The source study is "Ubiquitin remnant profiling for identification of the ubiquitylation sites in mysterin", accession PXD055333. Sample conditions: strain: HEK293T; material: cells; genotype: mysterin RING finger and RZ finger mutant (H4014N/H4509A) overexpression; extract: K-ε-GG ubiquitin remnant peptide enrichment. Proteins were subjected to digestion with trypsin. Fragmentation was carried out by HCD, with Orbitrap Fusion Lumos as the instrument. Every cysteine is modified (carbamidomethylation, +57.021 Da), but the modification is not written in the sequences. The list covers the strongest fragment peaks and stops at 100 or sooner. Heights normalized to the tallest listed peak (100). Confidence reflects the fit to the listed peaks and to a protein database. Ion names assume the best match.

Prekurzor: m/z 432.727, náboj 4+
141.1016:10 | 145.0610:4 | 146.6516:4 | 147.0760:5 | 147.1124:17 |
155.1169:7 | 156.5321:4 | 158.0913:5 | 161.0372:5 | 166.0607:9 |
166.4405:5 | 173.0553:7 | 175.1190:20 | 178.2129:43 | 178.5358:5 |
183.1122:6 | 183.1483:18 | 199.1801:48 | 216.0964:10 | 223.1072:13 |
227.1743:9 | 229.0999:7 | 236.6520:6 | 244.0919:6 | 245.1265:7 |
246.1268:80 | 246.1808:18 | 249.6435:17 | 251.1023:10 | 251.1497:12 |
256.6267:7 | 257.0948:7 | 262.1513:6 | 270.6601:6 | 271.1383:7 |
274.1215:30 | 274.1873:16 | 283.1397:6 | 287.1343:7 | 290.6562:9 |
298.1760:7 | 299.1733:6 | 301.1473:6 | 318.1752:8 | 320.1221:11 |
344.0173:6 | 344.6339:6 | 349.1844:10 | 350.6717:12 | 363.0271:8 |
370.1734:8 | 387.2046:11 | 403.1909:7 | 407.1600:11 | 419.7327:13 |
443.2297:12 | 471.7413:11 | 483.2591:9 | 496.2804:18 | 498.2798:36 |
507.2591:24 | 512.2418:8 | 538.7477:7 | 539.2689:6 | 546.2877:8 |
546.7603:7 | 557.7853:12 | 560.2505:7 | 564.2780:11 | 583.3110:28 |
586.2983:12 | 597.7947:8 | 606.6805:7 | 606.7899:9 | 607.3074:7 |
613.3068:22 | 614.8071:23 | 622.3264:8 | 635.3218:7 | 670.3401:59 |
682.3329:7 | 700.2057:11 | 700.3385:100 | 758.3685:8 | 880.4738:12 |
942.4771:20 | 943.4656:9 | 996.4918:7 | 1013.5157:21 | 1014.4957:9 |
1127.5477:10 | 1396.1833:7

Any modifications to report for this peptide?
Yes, the peptide carries a diglycine remnant of ubiquitin on K8.

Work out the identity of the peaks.
175.1190 -> y1, 274.1873 -> y2, 498.2798 -> y4, 249.6435 -> y4^2, 613.3068 -> y5, 700.3385 -> y6, 350.6717 -> y6^2, 942.4771 -> y7, 471.7413 -> y7^2, 1013.5157 -> y8, 507.2591 -> y8^2, 1127.5477 -> y9, 564.2780 -> y9^2, 614.8071 -> y10^2, 227.1743 -> b2, 387.2046 -> b3, 158.0913 -> y1-17, 682.3329 -> y6-18, 996.4918 -> y8-17, 607.3074 -> b10-17^2, 199.1801 -> a2, 287.1343 -> int TNA

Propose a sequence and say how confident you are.
IICITNAK[+114.0429]SDSHVR (99%)

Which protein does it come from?
Integrator complex subunit 13 (INTS13, Q9NVM9), residues 160 to 173.

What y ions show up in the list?
y1, y2, y4, y5, y6, y7, y8, y9 and y10.

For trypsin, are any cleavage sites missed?
None were missed.